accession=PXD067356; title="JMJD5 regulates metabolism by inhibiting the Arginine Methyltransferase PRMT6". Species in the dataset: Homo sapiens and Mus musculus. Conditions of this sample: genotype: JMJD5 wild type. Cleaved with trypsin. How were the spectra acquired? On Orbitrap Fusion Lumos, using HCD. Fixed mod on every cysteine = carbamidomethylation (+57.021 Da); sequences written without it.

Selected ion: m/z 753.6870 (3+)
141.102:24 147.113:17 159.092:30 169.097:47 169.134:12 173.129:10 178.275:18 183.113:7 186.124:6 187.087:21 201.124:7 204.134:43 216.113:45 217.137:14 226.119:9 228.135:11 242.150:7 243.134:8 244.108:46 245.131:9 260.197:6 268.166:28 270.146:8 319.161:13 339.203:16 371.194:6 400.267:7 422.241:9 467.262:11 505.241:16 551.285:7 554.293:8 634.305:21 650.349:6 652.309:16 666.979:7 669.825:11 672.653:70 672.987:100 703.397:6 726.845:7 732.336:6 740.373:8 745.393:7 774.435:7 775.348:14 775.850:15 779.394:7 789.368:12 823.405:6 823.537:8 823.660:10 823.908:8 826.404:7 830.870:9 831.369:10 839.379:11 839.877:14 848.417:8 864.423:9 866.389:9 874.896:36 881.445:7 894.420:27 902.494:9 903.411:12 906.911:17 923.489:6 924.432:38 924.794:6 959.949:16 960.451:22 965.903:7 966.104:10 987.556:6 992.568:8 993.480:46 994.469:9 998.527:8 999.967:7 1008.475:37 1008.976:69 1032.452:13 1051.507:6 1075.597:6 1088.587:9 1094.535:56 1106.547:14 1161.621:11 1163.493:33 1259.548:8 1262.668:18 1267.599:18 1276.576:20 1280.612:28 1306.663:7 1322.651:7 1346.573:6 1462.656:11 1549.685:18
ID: GWPAVAQSWLMENHFWDGK 99%
Chemical formula: C106H143N27O27S
Calculated mass: 2258.0367 Da
Intensity explained: 55%
Marked peaks: y1 147.113, W immonium 159.092, y2-H2O 186.124, y2 204.134, a2 216.113, int(AVA) 242.150, b2 244.108, int(PAV) 268.166, y3 319.161, int(PAVA) 339.203, int(PAVAQ) 467.262, y4 505.241, int(PAVAQS) 554.293, y5 652.309, y17+++ 672.653, y17+++ isotope 672.987, y12++ 775.348, y12++ isotope 775.850, y6 789.368, y13-NH3++ 830.870, y13-NH3++ isotope 831.369, y13++ 839.379, y13++ isotope 839.877, y14-NH3++ 866.389, y14++ 874.896, y7 903.411, y15++ 924.432, y16++ 959.949, y16++ isotope 960.451, y17-NH3++ 999.967, y17++ 1008.475, y17++ isotope 1008.976, y8 1032.452, y9 1163.493, y10-NH3 1259.548, y10 1276.576, y11 1462.656, y12 1549.685